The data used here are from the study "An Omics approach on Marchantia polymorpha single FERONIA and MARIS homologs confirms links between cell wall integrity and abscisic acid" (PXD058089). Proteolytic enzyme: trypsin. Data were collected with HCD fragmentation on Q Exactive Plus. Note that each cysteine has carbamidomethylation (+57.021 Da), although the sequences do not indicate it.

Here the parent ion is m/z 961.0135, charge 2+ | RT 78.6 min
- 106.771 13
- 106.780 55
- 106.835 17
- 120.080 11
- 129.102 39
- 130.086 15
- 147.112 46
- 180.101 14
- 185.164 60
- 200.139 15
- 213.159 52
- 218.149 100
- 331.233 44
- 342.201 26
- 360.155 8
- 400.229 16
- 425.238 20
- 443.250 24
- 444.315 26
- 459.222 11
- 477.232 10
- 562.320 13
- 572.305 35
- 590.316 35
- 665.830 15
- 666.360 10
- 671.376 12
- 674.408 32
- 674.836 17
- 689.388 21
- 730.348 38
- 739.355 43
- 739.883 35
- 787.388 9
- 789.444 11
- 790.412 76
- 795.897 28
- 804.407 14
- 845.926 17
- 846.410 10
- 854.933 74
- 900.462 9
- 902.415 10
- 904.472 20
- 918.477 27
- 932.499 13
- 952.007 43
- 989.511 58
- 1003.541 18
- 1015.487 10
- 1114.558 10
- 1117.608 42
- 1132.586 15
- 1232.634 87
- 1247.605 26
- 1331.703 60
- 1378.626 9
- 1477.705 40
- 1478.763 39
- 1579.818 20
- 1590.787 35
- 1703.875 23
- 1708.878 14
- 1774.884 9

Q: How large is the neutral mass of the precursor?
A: The expression (m/z − 1.00728) × 2 evaluates to 1920.012 Da.

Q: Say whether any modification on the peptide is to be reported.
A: The answer is no.

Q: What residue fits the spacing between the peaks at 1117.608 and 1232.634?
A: Gap of 115.026 observed, consistent with residue mass 115.027 for aspartate (D).

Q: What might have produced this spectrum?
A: LVETFVDKAEDTELIAK
Confidence: firm

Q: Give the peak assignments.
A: {"120.080": "imm F", "129.102": "y1-H2O", "130.086": "y1-NH3", "147.112": "y1", "185.164": "a2", "200.139": "y2-H2O", "213.159": "b2", "218.149": "y2", "331.233": "y3", "342.201": "b3", "425.238": "b4-H2O", "443.250": "b4", "444.315": "y4", "477.232": "internal VETF", "562.320": "a5", "572.305": "b5-H2O", "590.316": "b5", "665.830": "b12-H2O++", "666.360": "y12++", "671.376": "b6-H2O", "674.408": "y6", "674.836": "b12++", "689.388": "b6", "730.348": "b13-H2O++", "739.355": "b13++", "739.883": "y13++", "787.388": "b14-NH3++", "790.412": "y14++", "795.897": "b14++", "804.407": "b7", "845.926": "y15-H2O++", "854.933": "y15++", "900.462": "y8-H2O", "904.472": "y16++", "918.477": "y8", "932.499": "b8", "952.007": "precursor-H2O++", "989.511": "y9", "1003.541": "b9", "1117.608": "y10", "1132.586": "b10", "1232.634": "y11", "1247.605": "b11", "1331.703": "y12", "1477.705": "b13", "1478.763": "y13", "1579.818": "y14", "1590.787": "b14", "1703.875": "b15", "1708.878": "y15"}

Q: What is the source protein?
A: Importin N-terminal domain-containing protein (AXG93_613s1000, A0A176VM12), residues 759 to 775 (other genes whose proteins hold it: 1).

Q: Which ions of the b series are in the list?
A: b2, b3, b4, b5, b6, b7, b8, b9, b10, b11, b12, b13, b14 and b15.